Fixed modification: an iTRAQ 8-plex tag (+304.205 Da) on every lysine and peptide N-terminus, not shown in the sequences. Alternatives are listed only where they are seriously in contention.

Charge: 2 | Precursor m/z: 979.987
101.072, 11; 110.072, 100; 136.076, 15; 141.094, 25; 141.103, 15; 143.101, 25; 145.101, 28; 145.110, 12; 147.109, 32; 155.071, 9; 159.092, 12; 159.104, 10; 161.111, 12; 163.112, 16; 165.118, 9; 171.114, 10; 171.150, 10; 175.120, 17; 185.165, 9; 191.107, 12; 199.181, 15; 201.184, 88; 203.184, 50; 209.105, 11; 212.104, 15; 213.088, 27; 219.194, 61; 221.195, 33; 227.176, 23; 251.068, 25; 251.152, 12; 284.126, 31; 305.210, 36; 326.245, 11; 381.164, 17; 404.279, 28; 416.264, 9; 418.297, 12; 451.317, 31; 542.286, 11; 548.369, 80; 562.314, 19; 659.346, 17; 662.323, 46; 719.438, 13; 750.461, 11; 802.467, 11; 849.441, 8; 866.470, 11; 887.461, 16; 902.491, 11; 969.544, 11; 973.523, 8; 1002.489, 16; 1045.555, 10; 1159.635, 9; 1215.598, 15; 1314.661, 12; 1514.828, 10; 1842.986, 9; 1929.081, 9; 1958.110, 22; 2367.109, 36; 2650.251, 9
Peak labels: none
Peptide: no peptide assigned

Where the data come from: Species of origin: Homo sapiens. Digestion was done with trypsin. The instrument used was Q Exactive. Charge deconvolution was applied to those fragments whose charge was readable.